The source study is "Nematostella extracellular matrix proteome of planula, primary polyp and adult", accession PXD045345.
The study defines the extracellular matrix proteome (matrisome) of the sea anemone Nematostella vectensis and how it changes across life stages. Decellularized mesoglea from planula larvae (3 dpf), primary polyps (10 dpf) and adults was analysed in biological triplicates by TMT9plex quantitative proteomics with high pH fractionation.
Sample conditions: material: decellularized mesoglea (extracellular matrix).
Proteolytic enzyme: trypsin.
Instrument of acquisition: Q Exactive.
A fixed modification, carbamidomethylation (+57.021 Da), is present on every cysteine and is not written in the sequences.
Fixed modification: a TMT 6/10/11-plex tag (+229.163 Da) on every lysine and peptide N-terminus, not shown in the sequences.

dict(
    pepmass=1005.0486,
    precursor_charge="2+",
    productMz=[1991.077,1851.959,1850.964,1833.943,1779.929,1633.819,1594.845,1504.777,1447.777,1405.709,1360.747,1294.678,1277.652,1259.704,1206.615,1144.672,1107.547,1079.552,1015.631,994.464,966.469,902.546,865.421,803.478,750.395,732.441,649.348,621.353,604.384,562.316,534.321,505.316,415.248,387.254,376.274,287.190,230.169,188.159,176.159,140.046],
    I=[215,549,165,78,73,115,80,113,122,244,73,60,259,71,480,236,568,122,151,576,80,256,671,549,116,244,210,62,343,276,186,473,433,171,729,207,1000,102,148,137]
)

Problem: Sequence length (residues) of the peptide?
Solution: 14 residues in total.

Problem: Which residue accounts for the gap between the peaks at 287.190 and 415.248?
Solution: A residue mass of 128.059, that of glutamine (Q), matches the observed gap of 128.058.

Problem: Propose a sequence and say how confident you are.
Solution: GQFSTDELVAQVEK 0.99

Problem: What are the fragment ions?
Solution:
230.169  tag ion
376.274  y1
865.421  b6
994.464  b7
1107.547  b8
803.478  y5
1206.615  b9
505.316  y2
415.248  b2
604.384  y3
562.316  b3
1277.652  b10
902.546  y6
732.441  y4
1405.709  b11
1144.672  y8
649.348  b4
287.190  b1
534.321  a3
387.254  a2
1015.631  y7
1447.777  y11
1079.552  a8
750.395  b5
1633.819  b13
1504.777  b12
1594.845  y12
966.469  a7
1360.747  y10
1259.704  y9
621.353  y9-H2O^2

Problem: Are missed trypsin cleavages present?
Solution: No missed sites.

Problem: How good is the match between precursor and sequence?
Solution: Against the calculated m/z of 1005.0514, the error is -2.8 ppm.

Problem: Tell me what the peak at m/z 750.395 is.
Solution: m/z 750.395 is assigned as b5, that is, the first 5 residues (GQFST), charge 1+.

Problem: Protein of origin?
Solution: Clathrin heavy chain (NEMVEDRAFT_v1g163153, A7RVC0), residues 839 to 852.